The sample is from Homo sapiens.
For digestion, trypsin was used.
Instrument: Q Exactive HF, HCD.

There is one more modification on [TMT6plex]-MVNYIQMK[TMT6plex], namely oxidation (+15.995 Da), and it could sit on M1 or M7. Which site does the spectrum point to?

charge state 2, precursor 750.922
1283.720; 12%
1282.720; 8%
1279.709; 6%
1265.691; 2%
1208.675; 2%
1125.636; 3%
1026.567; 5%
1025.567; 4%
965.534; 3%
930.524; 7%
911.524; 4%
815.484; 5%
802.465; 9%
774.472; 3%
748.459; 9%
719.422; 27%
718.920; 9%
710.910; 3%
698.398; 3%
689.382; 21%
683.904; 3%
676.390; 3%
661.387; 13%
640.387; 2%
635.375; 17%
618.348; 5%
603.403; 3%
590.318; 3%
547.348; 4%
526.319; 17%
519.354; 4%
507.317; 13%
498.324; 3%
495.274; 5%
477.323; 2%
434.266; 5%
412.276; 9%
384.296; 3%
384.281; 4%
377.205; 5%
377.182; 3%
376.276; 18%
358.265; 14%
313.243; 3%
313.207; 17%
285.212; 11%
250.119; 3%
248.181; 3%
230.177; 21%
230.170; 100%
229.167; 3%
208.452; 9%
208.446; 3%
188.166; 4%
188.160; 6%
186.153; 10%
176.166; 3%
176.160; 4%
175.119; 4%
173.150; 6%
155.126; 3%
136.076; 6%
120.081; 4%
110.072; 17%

The peptide is [TMT6plex]-M[Oxidation]VNYIQMK[TMT6plex], with the modification on M1. Judged by y2 at 507.317, y3 at 635.375 and y4 at 748.459, the fit is to M1 and not to M7.

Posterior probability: 99%
Interpreted peaks: 376.276 y1; 507.317 y2; 635.375 y3; 748.459 y4; 911.524 y5; 1025.567 y6; 377.205 b1; 590.318 b3; 358.265 y1-18; 618.348 y3-17; 412.276 b2-64; 526.319 b3-64; 689.382 b4-64; 802.465 b5-64; 930.524 b6-64; 718.920 precursor-64(2+); 136.076 imm Y; 230.170 whole tag; 1026.567 y6 13C